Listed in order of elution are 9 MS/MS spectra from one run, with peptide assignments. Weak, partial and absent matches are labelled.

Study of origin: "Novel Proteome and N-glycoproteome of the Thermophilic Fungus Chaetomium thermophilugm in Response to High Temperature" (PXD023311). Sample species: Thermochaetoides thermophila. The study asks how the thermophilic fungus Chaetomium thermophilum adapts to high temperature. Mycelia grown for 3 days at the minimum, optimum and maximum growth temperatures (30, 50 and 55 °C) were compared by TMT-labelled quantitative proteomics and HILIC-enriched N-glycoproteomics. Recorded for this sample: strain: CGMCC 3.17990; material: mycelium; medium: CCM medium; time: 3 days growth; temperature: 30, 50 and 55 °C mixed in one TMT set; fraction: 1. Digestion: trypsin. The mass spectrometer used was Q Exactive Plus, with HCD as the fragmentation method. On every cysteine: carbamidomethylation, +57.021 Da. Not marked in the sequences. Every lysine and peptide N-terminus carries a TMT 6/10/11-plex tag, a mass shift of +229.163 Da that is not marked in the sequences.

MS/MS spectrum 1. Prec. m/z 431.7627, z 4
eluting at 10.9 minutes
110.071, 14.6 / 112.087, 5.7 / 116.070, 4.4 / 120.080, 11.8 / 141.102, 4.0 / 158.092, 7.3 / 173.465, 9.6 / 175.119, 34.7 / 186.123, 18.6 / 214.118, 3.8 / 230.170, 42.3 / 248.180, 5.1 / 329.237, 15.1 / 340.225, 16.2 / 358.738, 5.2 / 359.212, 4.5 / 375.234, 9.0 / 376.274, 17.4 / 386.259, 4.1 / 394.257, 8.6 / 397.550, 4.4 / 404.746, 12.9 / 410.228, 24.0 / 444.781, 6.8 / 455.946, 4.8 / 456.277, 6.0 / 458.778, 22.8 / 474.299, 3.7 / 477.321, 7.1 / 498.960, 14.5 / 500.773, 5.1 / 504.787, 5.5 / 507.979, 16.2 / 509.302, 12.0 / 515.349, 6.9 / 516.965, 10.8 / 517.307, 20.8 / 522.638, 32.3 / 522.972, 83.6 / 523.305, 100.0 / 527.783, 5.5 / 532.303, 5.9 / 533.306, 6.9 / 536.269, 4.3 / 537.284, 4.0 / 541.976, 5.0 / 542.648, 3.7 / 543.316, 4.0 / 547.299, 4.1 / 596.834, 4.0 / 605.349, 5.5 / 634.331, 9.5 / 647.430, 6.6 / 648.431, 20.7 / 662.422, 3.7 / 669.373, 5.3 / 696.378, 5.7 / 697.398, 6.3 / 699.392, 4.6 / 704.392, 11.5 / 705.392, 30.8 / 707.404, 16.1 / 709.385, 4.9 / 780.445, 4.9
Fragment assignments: 175.119 = y1 +R | 340.225 = y3(2+) +FK | 404.746 = y4(2+) +E | 504.787 = y6(2+) +AE | 455.946 = y7(3+) +K | 359.212 = b1 +E | 358.738 = b2(2+) +K | 394.257 = b3(2+) +A | 458.778 = b4(2+) +E | 596.834 = b6(2+) +EF | 517.307 = b7(3+) +K | 158.092 = y1-17 | 515.349 = y2-17 | 662.422 = y3-17 | 112.087 = imm(R-17) | 120.080 = imm(F) | 230.170 = tag ion | 456.277 = y7(3+) 13C
Best candidate: EKAEEFKR
Confidence: 0.95
Mods: only the fixed ones

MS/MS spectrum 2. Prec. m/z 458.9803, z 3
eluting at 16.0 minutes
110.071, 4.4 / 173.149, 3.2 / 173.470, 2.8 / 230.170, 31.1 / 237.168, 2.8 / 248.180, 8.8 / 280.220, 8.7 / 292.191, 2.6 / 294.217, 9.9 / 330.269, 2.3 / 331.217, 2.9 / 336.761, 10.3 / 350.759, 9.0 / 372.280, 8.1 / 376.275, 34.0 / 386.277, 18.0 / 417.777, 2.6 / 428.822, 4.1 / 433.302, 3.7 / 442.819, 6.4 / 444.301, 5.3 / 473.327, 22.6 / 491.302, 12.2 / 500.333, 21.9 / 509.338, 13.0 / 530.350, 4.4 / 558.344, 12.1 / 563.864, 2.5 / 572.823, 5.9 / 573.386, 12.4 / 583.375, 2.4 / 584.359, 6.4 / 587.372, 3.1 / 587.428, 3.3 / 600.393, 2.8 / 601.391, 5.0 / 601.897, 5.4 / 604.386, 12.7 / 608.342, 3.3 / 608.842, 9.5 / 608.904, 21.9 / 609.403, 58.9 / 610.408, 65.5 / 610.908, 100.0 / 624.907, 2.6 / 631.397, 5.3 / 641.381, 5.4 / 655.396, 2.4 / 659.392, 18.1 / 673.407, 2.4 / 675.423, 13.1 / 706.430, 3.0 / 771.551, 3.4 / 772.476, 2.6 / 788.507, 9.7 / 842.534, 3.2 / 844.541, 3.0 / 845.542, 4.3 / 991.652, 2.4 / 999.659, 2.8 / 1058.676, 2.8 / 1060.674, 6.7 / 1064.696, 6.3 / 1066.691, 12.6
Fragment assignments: no assignments
Best candidate: no reliable match

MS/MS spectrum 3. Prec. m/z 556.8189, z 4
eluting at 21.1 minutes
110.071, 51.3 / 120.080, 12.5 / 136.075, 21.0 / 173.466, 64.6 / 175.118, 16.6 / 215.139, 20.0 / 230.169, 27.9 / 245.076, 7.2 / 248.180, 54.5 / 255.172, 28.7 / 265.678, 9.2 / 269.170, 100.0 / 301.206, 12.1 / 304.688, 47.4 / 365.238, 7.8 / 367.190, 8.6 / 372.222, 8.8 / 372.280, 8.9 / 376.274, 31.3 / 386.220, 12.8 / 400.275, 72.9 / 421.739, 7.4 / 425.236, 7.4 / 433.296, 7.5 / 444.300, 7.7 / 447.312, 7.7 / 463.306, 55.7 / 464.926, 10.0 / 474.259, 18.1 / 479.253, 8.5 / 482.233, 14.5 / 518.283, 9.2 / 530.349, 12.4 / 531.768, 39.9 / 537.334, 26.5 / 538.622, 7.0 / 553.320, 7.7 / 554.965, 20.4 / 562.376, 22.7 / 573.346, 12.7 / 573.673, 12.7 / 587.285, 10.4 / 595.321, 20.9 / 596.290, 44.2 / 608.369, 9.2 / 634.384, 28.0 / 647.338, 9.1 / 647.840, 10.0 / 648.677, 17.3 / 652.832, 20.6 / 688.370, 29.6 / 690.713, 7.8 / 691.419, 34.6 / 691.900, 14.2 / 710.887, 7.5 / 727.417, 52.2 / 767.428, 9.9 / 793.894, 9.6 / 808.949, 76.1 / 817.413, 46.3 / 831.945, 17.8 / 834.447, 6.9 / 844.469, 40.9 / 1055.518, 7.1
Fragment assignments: no assignments
Best candidate: not identified

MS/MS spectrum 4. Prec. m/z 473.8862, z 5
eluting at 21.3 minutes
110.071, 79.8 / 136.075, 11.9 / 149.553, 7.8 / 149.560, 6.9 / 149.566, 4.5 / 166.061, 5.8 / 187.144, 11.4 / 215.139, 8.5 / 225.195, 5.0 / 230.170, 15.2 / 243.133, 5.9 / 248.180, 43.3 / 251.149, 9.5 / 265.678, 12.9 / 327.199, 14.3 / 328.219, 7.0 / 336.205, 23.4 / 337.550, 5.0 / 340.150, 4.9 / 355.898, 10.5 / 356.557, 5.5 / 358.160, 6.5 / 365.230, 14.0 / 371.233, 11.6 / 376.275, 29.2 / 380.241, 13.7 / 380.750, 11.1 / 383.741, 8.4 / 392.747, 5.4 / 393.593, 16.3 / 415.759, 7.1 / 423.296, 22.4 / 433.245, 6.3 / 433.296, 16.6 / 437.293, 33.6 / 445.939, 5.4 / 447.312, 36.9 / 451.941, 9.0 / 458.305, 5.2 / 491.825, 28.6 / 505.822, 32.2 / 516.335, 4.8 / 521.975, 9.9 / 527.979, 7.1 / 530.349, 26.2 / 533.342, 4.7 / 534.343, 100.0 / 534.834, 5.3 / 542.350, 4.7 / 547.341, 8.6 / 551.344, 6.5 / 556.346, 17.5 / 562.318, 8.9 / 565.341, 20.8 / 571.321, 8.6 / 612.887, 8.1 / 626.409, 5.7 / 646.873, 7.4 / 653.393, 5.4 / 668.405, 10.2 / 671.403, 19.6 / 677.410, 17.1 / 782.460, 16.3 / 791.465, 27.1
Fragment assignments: no assignments
Best candidate: no peptide assigned

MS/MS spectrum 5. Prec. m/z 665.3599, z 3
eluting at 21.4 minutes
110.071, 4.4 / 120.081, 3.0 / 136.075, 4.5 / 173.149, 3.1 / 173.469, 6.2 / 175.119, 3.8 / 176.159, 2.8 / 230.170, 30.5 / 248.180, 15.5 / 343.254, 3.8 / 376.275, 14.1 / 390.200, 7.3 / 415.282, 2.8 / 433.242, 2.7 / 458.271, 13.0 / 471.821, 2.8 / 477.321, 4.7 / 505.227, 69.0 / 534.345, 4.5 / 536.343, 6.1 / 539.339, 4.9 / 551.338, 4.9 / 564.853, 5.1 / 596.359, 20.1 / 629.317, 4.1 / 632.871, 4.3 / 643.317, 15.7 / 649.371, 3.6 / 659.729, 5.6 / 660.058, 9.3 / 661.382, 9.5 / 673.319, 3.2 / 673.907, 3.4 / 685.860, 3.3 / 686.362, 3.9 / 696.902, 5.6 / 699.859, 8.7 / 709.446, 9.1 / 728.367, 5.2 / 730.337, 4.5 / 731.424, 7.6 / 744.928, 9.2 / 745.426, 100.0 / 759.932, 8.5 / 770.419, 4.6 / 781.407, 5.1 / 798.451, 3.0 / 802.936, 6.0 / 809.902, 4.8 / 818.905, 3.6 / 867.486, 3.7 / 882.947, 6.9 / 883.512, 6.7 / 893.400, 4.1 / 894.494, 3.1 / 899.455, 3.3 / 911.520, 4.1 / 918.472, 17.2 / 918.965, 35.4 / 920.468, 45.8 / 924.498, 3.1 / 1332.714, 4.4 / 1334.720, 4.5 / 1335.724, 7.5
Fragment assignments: no assignments
Best candidate: none found

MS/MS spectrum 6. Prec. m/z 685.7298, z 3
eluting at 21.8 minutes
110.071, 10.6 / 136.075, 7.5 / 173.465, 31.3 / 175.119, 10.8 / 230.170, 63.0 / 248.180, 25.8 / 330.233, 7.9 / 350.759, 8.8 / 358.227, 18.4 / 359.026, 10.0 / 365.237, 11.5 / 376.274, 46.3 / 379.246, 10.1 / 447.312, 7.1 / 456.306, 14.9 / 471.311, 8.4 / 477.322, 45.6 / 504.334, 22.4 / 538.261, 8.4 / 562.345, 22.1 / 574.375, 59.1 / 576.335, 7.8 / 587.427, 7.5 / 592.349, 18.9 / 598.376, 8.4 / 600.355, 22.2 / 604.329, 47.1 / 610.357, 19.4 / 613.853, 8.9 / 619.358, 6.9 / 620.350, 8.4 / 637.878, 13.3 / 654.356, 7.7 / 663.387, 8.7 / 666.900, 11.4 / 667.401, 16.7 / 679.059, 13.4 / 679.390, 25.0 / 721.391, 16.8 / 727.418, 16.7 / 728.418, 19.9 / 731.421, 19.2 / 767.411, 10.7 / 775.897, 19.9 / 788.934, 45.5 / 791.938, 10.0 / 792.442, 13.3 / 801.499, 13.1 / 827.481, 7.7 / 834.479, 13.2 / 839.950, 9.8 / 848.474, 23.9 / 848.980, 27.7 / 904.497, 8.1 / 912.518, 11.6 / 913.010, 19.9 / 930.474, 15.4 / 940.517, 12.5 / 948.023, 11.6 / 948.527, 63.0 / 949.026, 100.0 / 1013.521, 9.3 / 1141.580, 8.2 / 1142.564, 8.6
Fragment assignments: 376.274 = y1 +K | 477.322 = y2 +T | 574.375 = y3 +P | 801.499 = y6 +GGI | 604.329 = b4 | 1013.521 = b9 | 1141.580 = b10 +Q | 576.335 = a4 | 136.075 = imm(Y) | 230.170 = tag ion
Best candidate: GGPYPPSGAQLGGIPTK
Confidence: 0.75

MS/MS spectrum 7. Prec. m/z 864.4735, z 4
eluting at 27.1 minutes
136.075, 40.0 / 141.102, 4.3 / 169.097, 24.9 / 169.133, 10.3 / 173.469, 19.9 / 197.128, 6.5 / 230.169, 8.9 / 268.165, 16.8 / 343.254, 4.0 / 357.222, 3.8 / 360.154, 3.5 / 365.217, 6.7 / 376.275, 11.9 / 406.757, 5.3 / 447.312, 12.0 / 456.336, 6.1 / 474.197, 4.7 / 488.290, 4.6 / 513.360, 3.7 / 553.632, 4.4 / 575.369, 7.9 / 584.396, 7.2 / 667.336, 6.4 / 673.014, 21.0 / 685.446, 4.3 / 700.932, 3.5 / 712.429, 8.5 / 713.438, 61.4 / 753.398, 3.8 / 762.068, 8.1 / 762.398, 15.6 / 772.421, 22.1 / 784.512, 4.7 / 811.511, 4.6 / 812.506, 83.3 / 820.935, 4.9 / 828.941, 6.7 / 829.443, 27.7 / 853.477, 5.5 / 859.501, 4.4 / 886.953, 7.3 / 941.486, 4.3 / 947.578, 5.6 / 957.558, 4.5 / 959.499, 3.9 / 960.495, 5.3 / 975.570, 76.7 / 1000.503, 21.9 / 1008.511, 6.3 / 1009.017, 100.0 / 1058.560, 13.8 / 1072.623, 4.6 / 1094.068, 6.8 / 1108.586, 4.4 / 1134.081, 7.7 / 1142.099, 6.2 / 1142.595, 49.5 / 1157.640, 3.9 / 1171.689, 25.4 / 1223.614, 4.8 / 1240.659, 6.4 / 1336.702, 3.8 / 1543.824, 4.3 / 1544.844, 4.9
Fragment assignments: no assignments
Best candidate: unknown

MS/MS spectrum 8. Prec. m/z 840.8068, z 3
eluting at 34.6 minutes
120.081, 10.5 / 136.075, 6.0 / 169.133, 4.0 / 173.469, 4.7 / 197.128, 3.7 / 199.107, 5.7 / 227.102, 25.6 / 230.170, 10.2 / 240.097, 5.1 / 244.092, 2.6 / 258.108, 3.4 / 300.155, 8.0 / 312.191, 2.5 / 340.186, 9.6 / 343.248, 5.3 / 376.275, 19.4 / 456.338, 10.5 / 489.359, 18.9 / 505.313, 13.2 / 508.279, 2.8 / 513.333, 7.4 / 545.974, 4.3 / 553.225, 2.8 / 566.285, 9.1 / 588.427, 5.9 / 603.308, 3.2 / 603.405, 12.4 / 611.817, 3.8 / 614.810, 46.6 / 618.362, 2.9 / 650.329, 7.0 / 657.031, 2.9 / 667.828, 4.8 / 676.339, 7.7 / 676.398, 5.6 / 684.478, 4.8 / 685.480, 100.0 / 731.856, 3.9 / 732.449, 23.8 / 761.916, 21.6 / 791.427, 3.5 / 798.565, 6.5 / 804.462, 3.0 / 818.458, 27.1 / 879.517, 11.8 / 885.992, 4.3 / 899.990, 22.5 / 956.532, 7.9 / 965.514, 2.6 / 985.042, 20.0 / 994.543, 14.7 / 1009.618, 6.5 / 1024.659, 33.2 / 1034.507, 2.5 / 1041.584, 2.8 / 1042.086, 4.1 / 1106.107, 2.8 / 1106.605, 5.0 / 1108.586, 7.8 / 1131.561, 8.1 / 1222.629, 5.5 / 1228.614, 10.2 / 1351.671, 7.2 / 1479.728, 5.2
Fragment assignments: no assignments
Best candidate: no peptide assigned

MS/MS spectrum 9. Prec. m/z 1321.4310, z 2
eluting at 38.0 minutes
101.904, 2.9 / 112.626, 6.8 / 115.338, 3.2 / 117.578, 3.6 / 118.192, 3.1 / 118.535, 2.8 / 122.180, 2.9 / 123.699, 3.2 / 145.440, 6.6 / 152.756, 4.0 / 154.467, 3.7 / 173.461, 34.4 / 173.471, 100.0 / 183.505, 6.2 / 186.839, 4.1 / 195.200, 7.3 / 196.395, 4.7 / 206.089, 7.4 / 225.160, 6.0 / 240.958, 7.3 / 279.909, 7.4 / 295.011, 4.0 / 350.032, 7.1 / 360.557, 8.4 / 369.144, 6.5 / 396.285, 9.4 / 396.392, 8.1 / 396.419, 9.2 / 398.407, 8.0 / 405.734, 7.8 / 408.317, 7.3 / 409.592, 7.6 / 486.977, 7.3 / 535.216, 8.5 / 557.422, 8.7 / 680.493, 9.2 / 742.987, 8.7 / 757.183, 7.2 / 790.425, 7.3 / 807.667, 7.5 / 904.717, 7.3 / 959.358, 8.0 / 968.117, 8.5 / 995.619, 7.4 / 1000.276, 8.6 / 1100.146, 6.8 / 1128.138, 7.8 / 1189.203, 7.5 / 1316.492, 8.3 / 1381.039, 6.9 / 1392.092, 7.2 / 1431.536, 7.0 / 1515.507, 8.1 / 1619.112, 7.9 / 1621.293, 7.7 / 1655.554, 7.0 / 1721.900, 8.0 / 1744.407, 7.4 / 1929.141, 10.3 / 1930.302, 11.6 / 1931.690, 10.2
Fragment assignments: no assignments
Best candidate: not identified